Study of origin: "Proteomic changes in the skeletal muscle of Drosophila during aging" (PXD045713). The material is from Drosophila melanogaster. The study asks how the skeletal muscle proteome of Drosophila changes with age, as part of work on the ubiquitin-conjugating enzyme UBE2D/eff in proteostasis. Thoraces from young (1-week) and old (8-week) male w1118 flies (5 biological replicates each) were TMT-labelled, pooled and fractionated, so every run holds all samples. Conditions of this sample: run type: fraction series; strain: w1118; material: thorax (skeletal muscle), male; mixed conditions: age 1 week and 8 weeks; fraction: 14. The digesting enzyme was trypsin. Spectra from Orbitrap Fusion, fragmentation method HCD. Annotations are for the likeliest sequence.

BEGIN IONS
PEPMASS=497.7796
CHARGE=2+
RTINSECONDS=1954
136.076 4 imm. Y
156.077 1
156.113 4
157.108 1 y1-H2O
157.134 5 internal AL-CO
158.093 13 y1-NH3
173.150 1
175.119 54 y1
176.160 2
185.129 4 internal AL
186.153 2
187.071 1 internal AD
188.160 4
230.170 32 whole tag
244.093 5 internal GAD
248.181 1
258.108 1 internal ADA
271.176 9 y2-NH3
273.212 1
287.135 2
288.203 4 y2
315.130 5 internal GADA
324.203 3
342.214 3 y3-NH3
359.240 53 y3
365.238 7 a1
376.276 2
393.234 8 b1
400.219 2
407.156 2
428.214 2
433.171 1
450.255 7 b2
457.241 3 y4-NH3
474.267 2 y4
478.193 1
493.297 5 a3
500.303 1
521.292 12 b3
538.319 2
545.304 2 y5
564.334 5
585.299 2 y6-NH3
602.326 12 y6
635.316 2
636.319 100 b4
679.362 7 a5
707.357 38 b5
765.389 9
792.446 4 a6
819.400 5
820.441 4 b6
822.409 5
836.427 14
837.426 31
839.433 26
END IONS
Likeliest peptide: (+229.16)-YGADALR, 99%
Modified residues: a TMT 6/10/11-plex tag on the N-terminus
Calculated monoisotopic mass: 993.5446 Da
Precursor error: +0.0 ppm
Share of listed intensity explained: 76%
Bonds covered: 6 of 6
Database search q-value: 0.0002
Source protein: Isoleucine--tRNA ligase, cytoplasmic (IleRS, Q8MSW0)
Position in protein: 628-634
Precursor neutral mass: 993.545 Da
Residues the ladder does not order: none